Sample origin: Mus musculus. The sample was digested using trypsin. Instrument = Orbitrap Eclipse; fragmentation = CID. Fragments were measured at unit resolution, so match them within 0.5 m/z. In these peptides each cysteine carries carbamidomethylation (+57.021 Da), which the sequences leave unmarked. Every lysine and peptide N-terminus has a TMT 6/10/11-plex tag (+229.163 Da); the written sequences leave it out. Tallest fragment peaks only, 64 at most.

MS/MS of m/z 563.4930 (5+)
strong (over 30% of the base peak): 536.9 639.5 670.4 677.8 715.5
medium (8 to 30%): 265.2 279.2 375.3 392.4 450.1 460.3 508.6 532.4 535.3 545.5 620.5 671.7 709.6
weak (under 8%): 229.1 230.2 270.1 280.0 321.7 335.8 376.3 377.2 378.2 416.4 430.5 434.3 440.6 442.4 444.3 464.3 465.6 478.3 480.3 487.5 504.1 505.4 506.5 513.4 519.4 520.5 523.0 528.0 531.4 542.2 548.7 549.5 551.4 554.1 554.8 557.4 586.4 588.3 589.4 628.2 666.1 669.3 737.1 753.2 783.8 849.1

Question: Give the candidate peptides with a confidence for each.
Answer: ETPILDGYEYDITDLRHHLQR (confidence 0.99)

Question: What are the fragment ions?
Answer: y3 (416.4), y14^3 (620.5), y15^3 (639.5), y16^3 (677.8), y17^3 (715.5), b2 (460.3), b3^2 (279.2), b4 (670.4), b5^2 (392.4), y4-18 (535.3), y17-18^3 (709.6)